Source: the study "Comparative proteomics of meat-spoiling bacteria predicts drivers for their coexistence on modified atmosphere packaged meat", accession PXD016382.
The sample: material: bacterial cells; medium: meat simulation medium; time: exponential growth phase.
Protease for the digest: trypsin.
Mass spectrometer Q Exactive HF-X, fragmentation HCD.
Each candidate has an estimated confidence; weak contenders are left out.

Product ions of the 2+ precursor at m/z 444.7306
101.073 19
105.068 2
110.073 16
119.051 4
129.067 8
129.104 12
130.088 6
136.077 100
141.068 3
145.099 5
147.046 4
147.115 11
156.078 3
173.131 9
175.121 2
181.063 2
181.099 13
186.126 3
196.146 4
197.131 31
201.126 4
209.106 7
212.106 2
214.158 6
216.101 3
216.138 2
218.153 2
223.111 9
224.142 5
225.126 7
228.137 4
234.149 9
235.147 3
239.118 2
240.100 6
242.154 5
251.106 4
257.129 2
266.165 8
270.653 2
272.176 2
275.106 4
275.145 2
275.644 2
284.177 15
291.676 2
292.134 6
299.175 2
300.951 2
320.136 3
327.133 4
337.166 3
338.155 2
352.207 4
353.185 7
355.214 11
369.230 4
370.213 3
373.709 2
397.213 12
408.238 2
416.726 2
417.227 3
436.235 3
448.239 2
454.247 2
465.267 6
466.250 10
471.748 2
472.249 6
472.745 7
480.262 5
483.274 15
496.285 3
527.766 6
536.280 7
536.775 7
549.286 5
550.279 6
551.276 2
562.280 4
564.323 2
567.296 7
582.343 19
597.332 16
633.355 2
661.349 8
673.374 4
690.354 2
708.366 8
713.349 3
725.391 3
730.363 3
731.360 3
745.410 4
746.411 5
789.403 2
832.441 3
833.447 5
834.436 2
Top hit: YQTVYSK
Chance of being right: 0.99
Next best: -
Modified residues: none; Precursor mass error: +8.7 ppm; Bond coverage: 6 of 6; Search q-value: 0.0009; Precursor neutral mass: 887.447 Da; Order not shown by the fragments: none
Fragment matches: 147.115 y1; 234.149 y2; 397.213 y3; 496.285 y4; 597.332 y5; 725.391 y6; 292.134 b2; 129.104 y1-H2O; 130.088 y1-NH3; 216.138 y2-H2O; 708.366 y6-NH3; 275.106 b2-NH3; 101.073 imm Q; 136.077 imm Y